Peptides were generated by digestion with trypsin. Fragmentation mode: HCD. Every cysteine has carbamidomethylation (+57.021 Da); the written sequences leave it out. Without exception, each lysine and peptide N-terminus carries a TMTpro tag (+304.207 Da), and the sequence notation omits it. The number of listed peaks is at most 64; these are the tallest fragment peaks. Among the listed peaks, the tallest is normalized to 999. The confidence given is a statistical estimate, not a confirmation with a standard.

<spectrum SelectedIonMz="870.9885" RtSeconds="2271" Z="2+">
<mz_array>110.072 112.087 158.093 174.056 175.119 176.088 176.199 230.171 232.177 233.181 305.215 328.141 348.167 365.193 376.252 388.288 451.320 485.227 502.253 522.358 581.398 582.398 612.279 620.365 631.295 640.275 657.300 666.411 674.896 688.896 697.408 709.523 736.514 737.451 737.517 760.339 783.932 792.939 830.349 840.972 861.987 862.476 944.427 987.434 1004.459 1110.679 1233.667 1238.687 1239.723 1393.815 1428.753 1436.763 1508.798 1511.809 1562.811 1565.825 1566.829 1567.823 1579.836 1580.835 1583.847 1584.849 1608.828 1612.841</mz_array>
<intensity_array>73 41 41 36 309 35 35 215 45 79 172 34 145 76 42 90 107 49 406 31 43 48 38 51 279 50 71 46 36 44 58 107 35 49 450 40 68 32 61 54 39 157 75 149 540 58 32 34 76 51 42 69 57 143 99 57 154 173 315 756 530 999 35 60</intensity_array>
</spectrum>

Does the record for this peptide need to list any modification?
Yes, it has oxidation to kynurenine on W7.

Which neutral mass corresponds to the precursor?
Computed: 1739.962 Da. Method: (m/z − 1.00728) × 2.

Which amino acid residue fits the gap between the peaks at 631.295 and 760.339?
The observed gap, 129.044, agrees with the residue mass of glutamate (E), 129.043.

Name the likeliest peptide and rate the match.
KPFEEHW[+3.9949]R - 90%

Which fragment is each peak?
  110.072 imm(H)
  112.087 imm(R-NH3)
  158.093 y1-NH3
  175.119 y1
  305.215 tag ion
  348.167 y2-NH3
  365.193 y2
  485.227 y3-NH3
  502.253 y3
  620.365 b5^2
  631.295 y4
  640.275 internal-PFEEH
  688.896 b6^2
  709.523 a1
  737.517 b1
  760.339 y5
  783.932 b7^2
  830.349 internal-PFEEHW[+3.9949]
  861.987 precursor-H2O^2
  862.476 precursor-NH3^2
  987.434 y7-NH3
  1004.459 y7
  1110.679 b4
  1239.723 b5

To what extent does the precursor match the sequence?
theoretical_mz=870.9875; error=+1.2 ppm.

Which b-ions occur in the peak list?
b1, b4, b5, b6 and b7.

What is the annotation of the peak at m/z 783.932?
Ion b7^2 is the peak at m/z 783.932: the first 7 residues (KPFEEHW), charge 2+.

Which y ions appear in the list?
y1, y2, y3, y4, y5 and y7.